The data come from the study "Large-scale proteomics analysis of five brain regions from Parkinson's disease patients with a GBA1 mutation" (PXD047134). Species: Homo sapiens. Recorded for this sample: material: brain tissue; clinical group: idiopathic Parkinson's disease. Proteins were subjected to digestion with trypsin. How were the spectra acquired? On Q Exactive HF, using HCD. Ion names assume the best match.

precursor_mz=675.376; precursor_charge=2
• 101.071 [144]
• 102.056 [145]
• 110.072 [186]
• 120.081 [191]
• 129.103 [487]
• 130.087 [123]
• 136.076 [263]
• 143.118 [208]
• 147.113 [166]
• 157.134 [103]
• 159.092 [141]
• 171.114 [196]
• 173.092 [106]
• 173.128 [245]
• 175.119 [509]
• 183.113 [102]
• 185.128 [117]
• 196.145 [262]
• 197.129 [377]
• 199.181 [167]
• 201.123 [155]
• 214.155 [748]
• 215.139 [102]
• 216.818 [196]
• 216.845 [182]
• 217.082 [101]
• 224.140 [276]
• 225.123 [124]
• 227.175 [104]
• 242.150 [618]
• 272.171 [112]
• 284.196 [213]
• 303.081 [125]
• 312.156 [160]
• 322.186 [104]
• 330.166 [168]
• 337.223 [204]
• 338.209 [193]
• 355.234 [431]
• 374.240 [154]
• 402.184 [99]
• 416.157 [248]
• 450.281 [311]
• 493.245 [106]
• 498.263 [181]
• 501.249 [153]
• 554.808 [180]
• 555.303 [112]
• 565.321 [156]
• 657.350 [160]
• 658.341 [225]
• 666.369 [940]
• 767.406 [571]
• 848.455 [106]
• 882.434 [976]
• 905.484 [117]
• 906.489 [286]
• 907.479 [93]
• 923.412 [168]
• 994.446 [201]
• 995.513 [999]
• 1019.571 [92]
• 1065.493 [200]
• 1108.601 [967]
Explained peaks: a1 (101.071), immonium F (120.081), y1 (175.119), internal-LL-CO (199.181), a2 (214.155), internal-DT (217.082), b2-H2O (224.140), b2-NH3 (225.123), internal-LL (227.175), b2 (242.150), internal-LDT-H2O (312.156), y2 (322.186), internal-LDT (330.166), b3-H2O (337.223), b3-NH3 (338.209), b3 (355.234), y3 (450.281), y8++ (498.263), y9++ (554.808), y6 (767.406), y7 (882.434), y8 (995.513), y9 (1108.601)
Top candidate: QLLLDTTDKFR - secure
Chemical formula: C60H100N16O19; Calculated mass: 1348.7351 Da; Bond coverage: 7 of 10; From protein: Spectrin beta chain, non-erythrocytic 2 (SPTBN2, O15020); Organism: Homo sapiens; Observed mass: 1348.737 Da